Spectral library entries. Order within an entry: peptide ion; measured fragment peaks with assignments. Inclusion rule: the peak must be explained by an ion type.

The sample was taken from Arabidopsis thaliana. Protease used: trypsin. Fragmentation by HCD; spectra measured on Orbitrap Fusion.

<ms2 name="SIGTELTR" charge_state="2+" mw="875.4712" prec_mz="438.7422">
<masses>84.044 86.096 102.055 141.066 158.092 159.076 173.128 175.119 201.123 215.140 258.144 259.140 270.109 276.168 288.120 329.680 372.225 389.251 500.280 518.292 619.341 658.352 659.336 676.361</masses>
<heights>0.014 0.197 0.010 0.016 0.024 0.013 1.000 0.093 0.081 0.013 0.019 0.033 0.025 0.019 0.032 0.030 0.024 0.063 0.011 0.040 0.047 0.104 0.020 0.693</heights>
<ion>"imm. E-H2O" "imm. L/I" "imm. E" "internal GT-H2O" "y1-NH3" "internal GT" "a2" "y1" "b2" "internal LT" "b3" "y2-NH3" "internal GTE-H2O" "y2" "internal GTE" "y6-H2O 2+" "y3-NH3" "y3" "y4-H2O" "y4" "y5" "y6-H2O" "y6-NH3" "y6"</ion>
</ms2>
Reliability: 99%

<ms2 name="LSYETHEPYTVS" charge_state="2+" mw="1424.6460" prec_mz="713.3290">
<masses>106.049 136.075 173.128 201.123 205.118 239.113 267.109 346.179 368.156 551.740 602.267 731.336 832.379 842.382 860.380 1120.496 1203.533 1221.530</masses>
<heights>0.056 0.386 0.485 0.381 0.246 0.074 0.123 0.123 0.176 0.088 0.105 0.200 0.168 0.185 1.000 0.273 0.630 0.159</heights>
<ion>"y1" "imm. Y" "a2" "b2" "y2" "internal TH" "internal HE" "b3-H2O" "internal ETH" "b9-H2O 2+" "b10-H2O 2+" "b6" "y7" "b7-H2O" "b7" "b9" "b10-H2O" "b10"</ion>
</ms2>
Reliability: 99%

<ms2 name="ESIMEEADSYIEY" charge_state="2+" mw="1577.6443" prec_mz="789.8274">
<masses>102.055 104.052 136.075 182.080 199.070 215.138 217.082 223.107 231.096 241.081 243.133 249.159 251.102 259.092 261.089 277.153 293.113 311.122 312.156 330.166 390.135 406.199 443.197 445.156 461.206 572.240 590.248 701.277 719.298 772.311 905.359 974.377 992.384 1155.449</masses>
<heights>0.088 0.037 0.684 0.475 0.049 0.093 0.046 0.026 0.056 0.032 0.205 0.053 0.043 0.063 0.136 0.040 1.000 0.091 0.158 0.116 0.106 0.037 0.080 0.035 0.041 0.139 0.070 0.102 0.041 0.043 0.059 0.178 0.100 0.034</heights>
<ion>"a1" "imm. M" "imm. Y" "y1" "b2-H2O" "internal IE-CO" "b2" "internal SY-CO" "internal EE-CO" "internal EE-H2O" "internal IE" "internal YI-CO" "internal SY" "internal EE" "internal ME" "internal YI" "y2-H2O" "y2" "b3-H2O" "b3" "internal MEE" "y3-H2O" "b4-H2O" "internal EEAD" "b4" "b5-H2O" "b5" "b6-H2O" "b6" "b7-H2O" "b8" "b9-H2O" "b9" "b10"</ion>
</ms2>
Reliability: 99%

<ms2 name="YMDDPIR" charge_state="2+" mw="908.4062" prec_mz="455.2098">
<masses>86.096 136.075 175.119 267.116 368.227 385.256 500.283 615.310 746.348</masses>
<heights>0.066 0.877 0.253 0.434 0.064 1.000 0.164 0.408 0.254</heights>
<ion>"imm. L/I" "imm. Y" "y1" "a2" "y3-NH3" "y3" "y4" "y5" "y6"</ion>
</ms2>
Reliability: 99%